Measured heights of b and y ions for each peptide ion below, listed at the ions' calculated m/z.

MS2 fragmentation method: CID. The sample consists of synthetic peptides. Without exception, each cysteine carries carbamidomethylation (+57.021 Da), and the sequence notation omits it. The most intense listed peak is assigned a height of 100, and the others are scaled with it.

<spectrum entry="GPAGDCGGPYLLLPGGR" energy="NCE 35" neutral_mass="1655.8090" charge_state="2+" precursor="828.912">
<x>283.140 289.162 386.215 398.167 493.295 499.299 550.317 558.198 612.383 615.219 630.332 672.241 716.356 725.467 800.401 888.530 932.357 985.583 1042.604 1045.441 1099.626 1158.525 1259.656 1271.609 1368.662 1374.683 1431.705 1482.705</x>
<height>1 2 100 15 2 35 6 6 21 8 8 5 13 17 20 2 4 17 11 12 26 17 31 71 2 5 1 2</height>
<assignment>"b4" "y3" "y4" "b5" "y9++" "y5" "y11++" "b6" "y6" "b7" "y12++" "b8" "y14++" "y7" "y16++" "y8" "b10" "y9" "y10" "b11" "y11" "b12" "y12" "b13" "b14" "y13" "y14" "b16"</assignment>
</spectrum>

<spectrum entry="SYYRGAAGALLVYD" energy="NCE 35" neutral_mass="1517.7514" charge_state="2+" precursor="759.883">
<x>251.103 297.108 385.185 396.177 413.696 414.166 449.214 505.756 509.261 553.304 562.298 570.267 611.833 622.345 627.289 634.835 693.364 693.382 698.326 716.367 750.403 769.363 821.440 826.384 892.477 897.421 949.499 1010.505 1105.600 1123.589 1222.658 1268.663 1385.721</x>
<height>1 38 1 12 1 1 1 11 11 15 62 5 68 17 8 4 65 65 14 8 17 12 5 4 1 26 3 39 3 59 100 1 1</height>
<assignment>"b2" "y2" "b7++" "y3" "b8++" "b3" "b9++" "b10++" "y4" "y11++" "b11++" "b4" "b12++" "y5" "b5" "y12++" "b13++" "y6" "b6" "y13++" "y7" "b7" "y8" "b8" "y9" "b9" "y10" "b10" "y11" "b11" "b12" "y12" "b13"</assignment>
</spectrum>

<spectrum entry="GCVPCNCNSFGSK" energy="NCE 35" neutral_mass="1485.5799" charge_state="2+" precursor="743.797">
<x>218.059 234.145 291.166 317.128 400.174 414.181 438.235 525.267 537.211 574.211 585.737 635.271 639.310 688.254 715.286 799.340 848.285 913.383 962.328 1049.360 1073.414 1170.467 1196.428 1253.450 1269.535 1340.482</x>
<height>2 1 2 5 1 1 1 2 1 1 100 15 2 2 2 2 1 4 1 1 1 60 2 1 2 1</height>
<assignment>"b2" "y2" "y3" "b3" "y7++" "b4" "y4" "y5" "y9++" "b5" "y10++" "y11++" "y6" "b6" "y12++" "y7" "b7" "y8" "b8" "b9" "y9" "y10" "b10" "b11" "y11" "b12"</assignment>
</spectrum>